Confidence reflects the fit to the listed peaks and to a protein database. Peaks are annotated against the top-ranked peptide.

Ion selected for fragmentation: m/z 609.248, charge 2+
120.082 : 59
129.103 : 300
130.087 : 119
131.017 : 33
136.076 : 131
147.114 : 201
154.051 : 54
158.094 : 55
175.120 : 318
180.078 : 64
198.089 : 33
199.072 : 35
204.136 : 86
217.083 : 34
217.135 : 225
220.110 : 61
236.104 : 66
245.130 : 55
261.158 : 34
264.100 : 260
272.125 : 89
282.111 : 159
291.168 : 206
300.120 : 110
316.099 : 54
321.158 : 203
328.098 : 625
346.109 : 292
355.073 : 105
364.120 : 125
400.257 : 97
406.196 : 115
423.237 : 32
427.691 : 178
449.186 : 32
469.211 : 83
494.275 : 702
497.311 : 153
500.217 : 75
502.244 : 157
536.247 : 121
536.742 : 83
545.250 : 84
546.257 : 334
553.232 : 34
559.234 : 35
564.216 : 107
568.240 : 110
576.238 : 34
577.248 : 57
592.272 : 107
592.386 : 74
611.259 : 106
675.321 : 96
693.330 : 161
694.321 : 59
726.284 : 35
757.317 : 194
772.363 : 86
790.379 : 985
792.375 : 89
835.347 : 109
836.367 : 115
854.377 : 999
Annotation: 147.114 y1 +K, 204.136 y2 +G, 291.168 y3 +S, 406.196 y4 +D, 553.232 y5 +M(ox), 757.317 y7 +FG, 854.377 y8 +P, 427.691 y8++, 217.083 b2 +ES, 364.120 b3 +M(ox), 129.103 y1-H2O, 130.087 y1-NH3, 546.257 y6-CH4SO, 790.379 y8-CH4SO, 836.367 y8-H2O, 199.072 b2-H2O, 300.120 b3-CH4SO, 346.109 b3-H2O, 577.248 precursor-CH4SO++, 449.186 internal M(ox)PFG, 564.216 internal PFGM(ox)D, 120.082 immonium F
Candidate peptides:
1. ESM(ox)PFGM(ox)DSGK - confident
Elemental formula: C49H76N12O20S2
Calculated mass: 1216.4740 Da
Explained intensity: 47%
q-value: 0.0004
Measured neutral mass: 1216.481 Da
Residues whose order the peaks leave open: E1-S2, F5-G6

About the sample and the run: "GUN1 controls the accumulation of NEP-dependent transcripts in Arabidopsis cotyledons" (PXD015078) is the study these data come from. The specimen is from Arabidopsis thaliana. Sample details: strain: Col-0; genotype: wild type; material: seedlings (cotyledons); treatment: lincomycin; time: 6 days after sowing; extract: soluble protein fraction. Enzyme used for proteolysis: trypsin. The mass spectrometer used for acquisition was Q Exactive.